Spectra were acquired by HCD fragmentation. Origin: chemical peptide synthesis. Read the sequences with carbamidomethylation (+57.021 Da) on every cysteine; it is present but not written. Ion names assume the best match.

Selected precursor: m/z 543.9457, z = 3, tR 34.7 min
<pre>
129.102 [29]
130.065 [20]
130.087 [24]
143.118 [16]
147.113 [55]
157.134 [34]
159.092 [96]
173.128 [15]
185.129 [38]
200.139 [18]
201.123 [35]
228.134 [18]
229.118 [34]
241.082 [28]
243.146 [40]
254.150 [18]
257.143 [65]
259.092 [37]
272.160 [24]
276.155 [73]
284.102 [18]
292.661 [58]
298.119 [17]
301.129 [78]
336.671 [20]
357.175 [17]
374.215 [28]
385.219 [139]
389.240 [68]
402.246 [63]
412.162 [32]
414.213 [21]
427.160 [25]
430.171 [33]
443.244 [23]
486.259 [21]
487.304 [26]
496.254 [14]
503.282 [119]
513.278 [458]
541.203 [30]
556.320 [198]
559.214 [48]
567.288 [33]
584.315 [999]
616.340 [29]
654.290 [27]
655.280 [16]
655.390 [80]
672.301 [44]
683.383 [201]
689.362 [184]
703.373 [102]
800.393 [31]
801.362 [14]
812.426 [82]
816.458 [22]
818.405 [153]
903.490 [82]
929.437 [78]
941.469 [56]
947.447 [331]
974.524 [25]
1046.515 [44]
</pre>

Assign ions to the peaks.
147.113 y1 +K, 276.155 y2 +E, 389.240 y3 +I, 503.282 y4 +N, 689.362 y5 +W, 818.405 y6 +E, 947.447 y7 +E, 1046.515 y8 +V, 385.219 b3 +RID, 513.278 b4 +Q, 257.143 b4++, 584.315 b5 +A, 292.661 b5++, 683.383 b6 +V, 812.426 b7 +E, 941.469 b8 +E, 129.102 y1-H2O, 130.087 y1-NH3, 486.259 y4-NH3, 336.671 y5-NH3++, 800.393 y6-H2O, 929.437 y7-H2O, 496.254 b4-NH3, 567.288 b5-NH3, 556.320 a5, 655.390 a6, 200.139 int(NI-CO), 201.123 int(ID-CO), 228.134 int(NI), 229.118 int(ID), 241.082 int(EE-H2O), 259.092 int(EE), 301.129 int(WN), 357.175 int(IDQ), 412.162 int(EWN-H2O), 414.213 int(WNI), 430.171 int(EWN), 559.214 int(EEWN), 159.092 imm W

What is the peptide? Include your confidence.
RIDQAVEEWNIEK
P(correct): 99%